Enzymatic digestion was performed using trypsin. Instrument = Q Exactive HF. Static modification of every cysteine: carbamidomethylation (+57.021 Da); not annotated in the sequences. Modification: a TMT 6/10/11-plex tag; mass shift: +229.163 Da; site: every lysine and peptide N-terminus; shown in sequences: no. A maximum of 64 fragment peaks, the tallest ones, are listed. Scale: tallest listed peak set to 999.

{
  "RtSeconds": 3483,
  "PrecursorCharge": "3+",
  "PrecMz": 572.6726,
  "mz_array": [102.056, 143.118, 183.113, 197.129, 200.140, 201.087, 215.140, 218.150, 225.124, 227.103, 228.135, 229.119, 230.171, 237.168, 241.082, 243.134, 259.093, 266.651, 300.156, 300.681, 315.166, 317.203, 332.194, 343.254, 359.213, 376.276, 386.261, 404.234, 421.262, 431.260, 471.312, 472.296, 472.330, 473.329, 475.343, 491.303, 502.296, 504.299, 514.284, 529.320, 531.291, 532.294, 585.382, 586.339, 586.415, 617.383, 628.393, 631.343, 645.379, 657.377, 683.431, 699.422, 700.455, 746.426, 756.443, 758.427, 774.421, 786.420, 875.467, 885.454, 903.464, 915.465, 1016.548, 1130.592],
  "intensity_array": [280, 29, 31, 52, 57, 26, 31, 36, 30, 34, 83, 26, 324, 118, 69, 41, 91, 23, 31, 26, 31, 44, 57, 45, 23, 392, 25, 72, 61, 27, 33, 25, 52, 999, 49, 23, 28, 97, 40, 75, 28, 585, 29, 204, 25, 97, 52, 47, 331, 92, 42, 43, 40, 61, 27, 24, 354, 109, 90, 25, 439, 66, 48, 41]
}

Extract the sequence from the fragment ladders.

For precursor m/z 572.6726 and charge 3+: neutral mass 1714.996 Da.

y series, C-terminal residue first, counted from water plus a proton (19.018):
y1 376.276: +357.258 = K(+229.16)
y2 473.329: +97.053 = P
y3 586.415: +113.086 = L/I
y4 700.455: +114.040 = N
MH+ minus the last y ion: 1015.55 = a stretch of undetermined residues

Reading from the N-terminal end, the b series starts at a proton (1.007):
b1 317.203: +316.196 = S with the terminal +229.16
b2 404.234: +87.031 = S
b3 532.294: +128.060 = Q
b4 645.379: +113.085 = L/I
b5 774.421: +129.042 = E
b6 903.464: +129.043 = E
b7 1016.548: +113.084 = L/I
b8 1130.592: +114.044 = N
From: last b ion; to: whole peptide (MH+ - H2O); difference: 567.40 = a stretch of undetermined residues

Match = SSQIEELNLPK, mass (calc.) = 1714.987 Da. The mass differences alone cannot distinguish L from I.

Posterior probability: 0.99
Peak identities: {"y1+": 376.276, "y2+": 473.329, "y2++": 237.168, "y3+": 586.415, "y4+": 700.455, "b1+": 317.203, "b2+": 404.234, "b3+": 532.294, "b4+": 645.379, "b5+": 774.421, "b6+": 903.464, "b7+": 1016.548, "b8+": 1130.592, "y4-NH3+": 683.431, "b3-H2O+": 514.284, "b6-H2O+": 885.454, "a3+": 504.299, "a4+": 617.383, "a5+": 746.426, "a6+": 875.467, "int LN-CO": 200.140, "int IE-CO": 215.140, "int IE-H2O": 225.124, "int LN": 228.135, "int EE-H2O": 241.082, "int IE": 243.134, "int EE": 259.093, "Imm-E": 102.056, "cleaved tag": 230.171}